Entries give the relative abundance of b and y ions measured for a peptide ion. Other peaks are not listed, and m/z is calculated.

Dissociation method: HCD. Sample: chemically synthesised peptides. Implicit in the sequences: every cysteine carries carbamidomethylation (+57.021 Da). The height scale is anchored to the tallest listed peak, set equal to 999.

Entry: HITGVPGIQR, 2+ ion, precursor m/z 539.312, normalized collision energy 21
175.119 15 y1
251.150 706 b2
352.198 57 b3
409.219 9 b4
470.782 22 y9^2+
508.288 175 b5
570.336 188 y5
669.404 13 y6
726.426 104 y7
775.446 8 b8
827.473 999 y8
903.505 10 b9
940.557 123 y9

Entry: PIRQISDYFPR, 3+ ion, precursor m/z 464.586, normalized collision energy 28
136.589 12 y2^2+
175.119 107 y1
184.126 7 b3^2+
210.124 54 y3^2+
211.144 63 b2
248.156 304 b4^2+
272.172 570 y2
291.655 58 y4^2+
304.698 247 b5^2+
348.214 339 b6^2+
367.245 65 b3
392.685 12 y6^2+
405.727 670 b7^2+
419.240 596 y3
487.259 47 b8^2+
495.304 389 b4
582.303 965 y4
591.307 710 y9^2+
608.388 197 b5
647.849 999 y10^2+
695.420 87 b6
697.330 752 y5
784.362 642 y6
810.447 404 b7
897.446 37 y7
973.510 142 b8
1025.505 13 y8

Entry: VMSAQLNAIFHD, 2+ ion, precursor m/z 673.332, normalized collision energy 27
231.116 351 b2
271.104 177 y2
318.148 166 b3
389.185 34 b4
418.172 276 y3
479.243 28 y8^2+
517.244 33 b5
531.256 156 y4
558.278 59 y10^2+
602.293 123 y5
623.798 91 y11^2+
716.336 360 y6
815.408 32 b8
829.420 416 y7
957.479 215 y8
1028.516 219 y9
1115.548 999 y10
1246.589 72 y11

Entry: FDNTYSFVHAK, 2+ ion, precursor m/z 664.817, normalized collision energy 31
147.113 101 y1
218.150 244 y2
263.103 534 b2
355.209 684 y3
377.146 221 b3
426.224 44 y7^2+
454.277 214 y4
476.748 37 y8^2+
478.193 140 b4
533.769 85 y9^2+
591.283 95 y10^2+
601.346 257 y5
641.257 29 b5
688.378 999 y6
851.441 935 y7
952.489 422 y8
1066.532 369 y9
1111.484 33 b9
1181.559 190 y10

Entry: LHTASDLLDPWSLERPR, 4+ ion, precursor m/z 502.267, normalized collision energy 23
175.119 7 y1
251.150 22 b2
313.151 12 b6^2+
347.526 250 y8^3+
369.693 52 b7^2+
379.219 18 y6^2+
385.868 71 y9^3+
423.235 11 b4
423.563 8 y10^3+
426.235 38 b8^2+
428.273 13 y3
461.258 10 y11^3+
472.259 53 y7^2+
483.748 35 b9^2+
510.267 10 b5
520.785 999 y8^2+
578.299 764 y9^2+
625.294 242 b6
634.841 293 y10^2+
691.383 21 y11^2+
738.378 415 b7
757.432 7 y6
851.462 31 b8
966.489 32 b9

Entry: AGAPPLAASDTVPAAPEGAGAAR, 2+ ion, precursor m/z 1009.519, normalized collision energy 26
175.119 5 y1
200.103 4 b3
246.156 3 y2
297.156 24 b4
374.215 13 y4
394.208 10 b5
502.273 22 y6
507.293 58 b6
578.330 137 b7
649.367 81 b8
728.369 156 y8
736.399 28 b9
799.406 29 y9
851.426 20 b10
861.444 4 y19^2+
870.443 14 y10
909.971 999 y20^2+
945.489 25 y21^2+
952.473 26 b11
967.496 542 y11
1051.542 124 b12
1066.564 48 y12
1167.612 59 y13
1219.632 13 b14
1282.639 51 y14
1290.669 26 b15
1369.671 132 y15
1440.708 163 y16
1511.745 91 y17
1624.829 6 y18
1721.882 61 y19
1818.934 3 y20

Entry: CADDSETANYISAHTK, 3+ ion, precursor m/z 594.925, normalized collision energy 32
147.113 135 y1
232.075 194 b2
248.160 105 y2
328.690 29 y6^2+
347.102 96 b3
385.219 213 y3
410.222 26 y7^2+
456.257 117 y4
462.129 124 b4
467.243 30 y8^2+
543.289 999 y5
549.161 102 b5
553.285 28 y10^2+
656.373 649 y6
678.204 161 b6
779.251 114 b7
819.436 389 y7
850.288 104 b8
933.479 373 y8
964.331 110 b9
1004.516 140 y9
1105.564 112 y10

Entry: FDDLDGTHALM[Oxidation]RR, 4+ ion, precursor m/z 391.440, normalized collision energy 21
175.119 26 y1
263.103 120 b2
267.150 46 y6^3+
319.840 143 y8^3+
331.692 37 y5^2+
358.182 74 y9^3+
378.130 26 b3
395.877 124 y10^3+
400.221 70 y6^2+
434.219 270 y11^3+
450.745 44 y7^2+
472.561 374 y12^3+
479.256 402 y8^2+
536.769 999 y9^2+
593.311 344 y10^2+
650.825 52 y11^2+

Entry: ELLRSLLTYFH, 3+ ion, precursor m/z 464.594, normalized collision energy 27
156.077 782 y1
233.608 17 y3^2+
243.134 42 b2
284.132 120 y4^2+
300.179 9 b5^2+
303.145 532 y2
340.674 89 y5^2+
356.721 18 b6^2+
463.787 4 b8^2+
466.208 339 y3
512.319 7 b4
518.782 138 y8^2+
567.256 999 y4
575.324 482 y9^2+
599.351 50 b5
631.866 74 y10^2+
680.340 484 y5
712.435 173 b6
793.424 7 y6
825.519 39 b7
880.456 13 y7
926.567 5 b8

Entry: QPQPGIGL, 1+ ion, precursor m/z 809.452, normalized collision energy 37
132.102 39 y1
189.123 225 y2
226.119 504 b2
302.207 159 y3
354.177 464 b3
359.229 58 y4
456.282 999 y5
584.340 39 y6
678.357 125 b7

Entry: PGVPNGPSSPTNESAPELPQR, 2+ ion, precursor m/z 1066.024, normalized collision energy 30
155.081 92 b2
175.119 50 y1
254.150 91 b3
351.203 32 b4
400.230 328 y3
465.246 41 b5
513.314 130 y4
642.357 10 y5
669.836 30 y12^2+
706.352 18 b8
739.410 392 y6
793.384 41 b9
805.394 58 y15^2+
810.447 74 y7
833.905 105 y16^2+
890.927 17 y17^2+
897.479 122 y8
939.453 999 y18^2+
988.987 52 y19^2+
991.484 7 b11
1017.498 7 y20^2+
1026.521 66 y9
1140.564 54 y10
1234.570 14 b13
1241.612 31 y11
1338.665 373 y12
1392.639 45 b15
1425.697 90 y13
1512.729 28 y14
1609.782 117 y15
1618.734 16 b17
1666.803 89 y16
1731.818 19 b18
1780.846 25 y17
1877.899 40 y18

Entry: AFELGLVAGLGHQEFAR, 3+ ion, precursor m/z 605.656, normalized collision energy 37
175.119 174 y1
219.113 946 b2
246.156 77 y2
348.155 266 b3
393.224 187 y3
394.196 248 y6^2+
422.707 209 y7^2+
479.249 91 y8^2+
507.759 292 y9^2+
518.261 18 b5
522.267 211 y4
543.278 578 y10^2+
592.812 206 y11^2+
649.354 21 y12^2+
650.326 359 y5
677.865 118 y13^2+
734.407 71 y14^2+
787.385 252 y6
798.928 16 y15^2+
844.406 815 y7
957.490 192 y8
1014.512 795 y9
1085.549 999 y10
1184.617 319 y11
1297.701 19 y12
1354.723 27 y13